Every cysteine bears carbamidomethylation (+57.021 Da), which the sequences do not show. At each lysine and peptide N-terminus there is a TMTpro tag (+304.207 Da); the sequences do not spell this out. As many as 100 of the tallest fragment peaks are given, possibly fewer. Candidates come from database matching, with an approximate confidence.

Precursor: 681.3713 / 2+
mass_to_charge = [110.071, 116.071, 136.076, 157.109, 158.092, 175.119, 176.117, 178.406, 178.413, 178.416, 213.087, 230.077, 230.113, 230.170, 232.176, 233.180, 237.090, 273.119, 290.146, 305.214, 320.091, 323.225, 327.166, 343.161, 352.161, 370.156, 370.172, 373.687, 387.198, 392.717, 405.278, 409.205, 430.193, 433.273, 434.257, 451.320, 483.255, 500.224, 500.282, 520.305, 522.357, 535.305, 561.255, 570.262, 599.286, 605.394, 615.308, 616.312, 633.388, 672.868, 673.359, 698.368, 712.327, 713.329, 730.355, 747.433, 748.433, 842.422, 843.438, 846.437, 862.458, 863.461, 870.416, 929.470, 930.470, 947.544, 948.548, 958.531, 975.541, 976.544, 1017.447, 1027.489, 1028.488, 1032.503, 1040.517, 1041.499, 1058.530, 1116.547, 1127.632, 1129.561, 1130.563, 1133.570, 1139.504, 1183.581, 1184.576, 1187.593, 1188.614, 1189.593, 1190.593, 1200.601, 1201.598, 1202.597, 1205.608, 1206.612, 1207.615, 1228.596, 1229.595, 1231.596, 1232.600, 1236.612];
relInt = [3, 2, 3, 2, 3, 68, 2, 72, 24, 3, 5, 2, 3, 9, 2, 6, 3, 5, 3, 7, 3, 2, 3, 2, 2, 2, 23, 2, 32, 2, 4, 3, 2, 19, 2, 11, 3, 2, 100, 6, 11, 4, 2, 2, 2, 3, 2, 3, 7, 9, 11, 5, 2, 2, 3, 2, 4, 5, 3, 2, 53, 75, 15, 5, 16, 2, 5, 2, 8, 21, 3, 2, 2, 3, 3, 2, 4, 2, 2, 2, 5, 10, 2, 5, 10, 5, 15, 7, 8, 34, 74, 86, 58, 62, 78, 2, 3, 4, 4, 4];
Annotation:
- 500.282: y4
- 175.119: y1
- 862.458: b5
- 387.198: y3
- 370.172: y3-NH3
- 433.273: b1
- 975.541: b6
- 633.388: b3
- 305.214: cleaved tag
- 520.305: b2
- 273.119: y2-NH3
- 929.470: y8
- 405.278: a1
- 158.092: y1-NH3
- 483.255: y4-NH3
- 605.394: a3
- 290.146: y2
- 430.193: SLND internal
- 615.308: y5
- 747.433: b4
- 157.109: y1-H2O
- 712.327: y6-NH3
- 343.161: LND internal
- 947.544: a6
Proposed peptide: QSLNDIPDR, near certain, 99%
PTMs: only the fixed ones | Molecular formula: C51[13C]7H97N15[15N]2O20 | Calculated monoisotopic mass: 1360.7271 Da | Mass error: +0.7 ppm | Matched intensity: 29% | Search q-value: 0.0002 | Protein match: Prominin-1 (PROM1, O43490) | Protein positions: 362-370 | Taxon: Homo sapiens | Precursor neutral mass: 1360.728 Da | Residues whose order the peaks leave open: none

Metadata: The sample is from Homo sapiens. Sample conditions: strain: HCT116; material: cell lysate; extract: soluble fraction after 48-58 °C heat gradient; multiplexed treatments: water control, O-acetyl-ADP-ribose, ADP-ribose, nicotinamide, NAD, AMP (1 mM each). The digesting enzyme was trypsin. MS2 spectra: HCD, acquired on Orbitrap Fusion Lumos.